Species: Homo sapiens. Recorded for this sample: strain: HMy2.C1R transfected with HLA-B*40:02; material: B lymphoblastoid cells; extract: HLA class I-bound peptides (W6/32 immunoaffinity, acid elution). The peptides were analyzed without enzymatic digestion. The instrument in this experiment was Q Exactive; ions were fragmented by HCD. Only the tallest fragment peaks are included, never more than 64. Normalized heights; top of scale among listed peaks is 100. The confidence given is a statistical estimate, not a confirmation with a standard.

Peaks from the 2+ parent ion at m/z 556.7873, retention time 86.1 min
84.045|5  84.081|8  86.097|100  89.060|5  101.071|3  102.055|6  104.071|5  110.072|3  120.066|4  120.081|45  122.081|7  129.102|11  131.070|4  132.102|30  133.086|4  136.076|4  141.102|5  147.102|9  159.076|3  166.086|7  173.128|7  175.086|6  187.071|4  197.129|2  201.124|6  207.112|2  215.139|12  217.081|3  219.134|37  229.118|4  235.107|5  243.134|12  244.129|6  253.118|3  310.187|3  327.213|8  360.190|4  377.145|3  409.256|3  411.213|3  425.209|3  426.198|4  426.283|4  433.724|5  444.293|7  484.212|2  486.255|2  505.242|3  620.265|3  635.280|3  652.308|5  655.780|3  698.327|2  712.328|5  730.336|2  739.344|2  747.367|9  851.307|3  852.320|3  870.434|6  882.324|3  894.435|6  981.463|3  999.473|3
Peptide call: LEKDNFFSL
Certainty: confident
Modified residues: none
Bond coverage: 6 of 8
Species: Homo sapiens
Peak labels: 132.102 [y1], 219.134 [y2], 870.434 [y7], 999.473 [y8], 243.134 [b2], 486.255 [b4], 747.367 [b6], 894.435 [b7], 981.463 [b8], 201.124 [y2-H2O], 730.336 [b6-NH3], 215.139 [a2], 207.112 [internal FS-CO], 235.107 [internal FS], 244.129 [internal KD], 377.145 [internal DNF], 505.242 [internal KDNF], 84.045 [imm. E-H2O], 84.081 [imm. K-NH3], 86.097 [imm. L/I], 102.055 [imm. E], 120.081 [imm. F]